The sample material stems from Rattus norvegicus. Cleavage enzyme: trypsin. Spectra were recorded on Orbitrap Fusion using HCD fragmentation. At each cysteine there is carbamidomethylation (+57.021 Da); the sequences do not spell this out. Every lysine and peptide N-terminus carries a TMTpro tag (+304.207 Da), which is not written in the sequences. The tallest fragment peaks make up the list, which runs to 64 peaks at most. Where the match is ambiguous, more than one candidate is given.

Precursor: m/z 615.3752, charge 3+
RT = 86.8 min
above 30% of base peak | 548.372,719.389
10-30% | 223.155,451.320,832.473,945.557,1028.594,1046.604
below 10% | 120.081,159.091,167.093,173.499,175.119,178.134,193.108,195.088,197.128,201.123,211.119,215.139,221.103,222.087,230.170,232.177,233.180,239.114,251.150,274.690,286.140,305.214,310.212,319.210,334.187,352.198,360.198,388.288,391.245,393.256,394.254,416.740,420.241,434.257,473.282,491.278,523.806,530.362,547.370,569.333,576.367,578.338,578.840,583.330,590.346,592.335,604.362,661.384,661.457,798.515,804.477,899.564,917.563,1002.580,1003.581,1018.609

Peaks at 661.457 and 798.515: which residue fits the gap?
The peaks are 137.058 apart, matching histidine (H) with residue mass 137.059.

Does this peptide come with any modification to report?
Negative.

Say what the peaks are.
m/z 451.320: y1 +K
m/z 548.372: y2 +P
m/z 274.690: y2++
m/z 661.457: y3 +L
m/z 798.515: y4 +H
m/z 899.564: y5 +T
m/z 434.257: b1 +E
m/z 491.278: b2 +G
m/z 604.362: b3 +I
m/z 719.389: b4 +D
m/z 832.473: b5 +I
m/z 945.557: b6 +L
m/z 1046.604: b7 +T
m/z 592.335: b8++ +H
m/z 530.362: y2-H2O
m/z 391.245: y4-NH3++
m/z 1028.594: b7-H2O
m/z 583.330: b8-H2O++
m/z 576.367: a3
m/z 804.477: a5
m/z 917.563: a6
m/z 1018.609: a7
m/z 197.128: int LT-H2O
m/z 211.119: int TH-CO
m/z 215.139: int LT
m/z 221.103: int TH-H2O
m/z 223.155: int HL-CO
m/z 239.114: int TH
m/z 251.150: int HL
m/z 286.140: int GID
m/z 334.187: int LTH-H2O
m/z 352.198: int LTH
m/z 305.214: intact tag

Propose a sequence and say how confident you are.
EGIDILTHLPK
Estimated confidence: 99%

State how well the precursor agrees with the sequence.
The mass error is -1.4 ppm, as the calculated m/z is 615.3761.

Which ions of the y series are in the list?
y1, y2, y3, y4 and y5.

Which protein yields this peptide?
Complement C5 (C5, P08650), residues 999 to 1009 (not unique: other genes encoding it, 1).